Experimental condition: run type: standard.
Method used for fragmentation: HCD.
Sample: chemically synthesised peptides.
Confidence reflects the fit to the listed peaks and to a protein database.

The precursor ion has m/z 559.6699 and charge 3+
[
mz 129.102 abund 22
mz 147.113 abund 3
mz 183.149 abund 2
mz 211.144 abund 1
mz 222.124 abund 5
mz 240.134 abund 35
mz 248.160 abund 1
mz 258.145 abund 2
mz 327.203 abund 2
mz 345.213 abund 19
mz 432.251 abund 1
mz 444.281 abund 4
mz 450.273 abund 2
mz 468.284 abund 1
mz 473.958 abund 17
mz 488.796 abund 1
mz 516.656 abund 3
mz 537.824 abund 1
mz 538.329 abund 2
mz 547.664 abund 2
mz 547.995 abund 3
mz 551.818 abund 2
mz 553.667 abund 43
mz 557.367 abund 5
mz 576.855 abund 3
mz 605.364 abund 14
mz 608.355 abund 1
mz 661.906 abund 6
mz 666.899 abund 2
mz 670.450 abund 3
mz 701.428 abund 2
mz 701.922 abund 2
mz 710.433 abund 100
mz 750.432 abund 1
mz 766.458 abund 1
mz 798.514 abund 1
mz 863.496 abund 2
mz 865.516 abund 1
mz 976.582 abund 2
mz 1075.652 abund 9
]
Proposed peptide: EKPLGPKEQIIVPTK [99%]
Formula: C77H133N19O22
Precursor mass error: +0.4 ppm
Explained intensity: 90%
Bond coverage: 12 of 14
Observed mass: 1675.988 Da
Peak assignments: 710.43 is y13(2+) | 553.67 is p-H2O(3+) | 240.13 is b2-H2O | 129.10 is y1-H2O | 345.21 is y3 | 473.96 is y13(3+) | 605.36 is y11(2+) | 661.91 is y12(2+) | 557.37 is y5 | 444.28 is y4 | 516.66 is y14(3+) | 576.86 is y10(2+) | 670.45 is y6 | 147.11 is y1 | 701.92 is y13-NH3(2+) | 701.43 is y13-H2O(2+) | 450.27 is b4-H2O | 551.82 is b10-H2O(2+) | 666.90 is b12(2+) | 258.15 is b2 | 327.20 is a3 | 183.15 is internal PL-CO | 468.28 is b4 | 211.14 is internal PL | 608.36 is b11-H2O(2+) | 798.51 is y7 | 248.16 is y2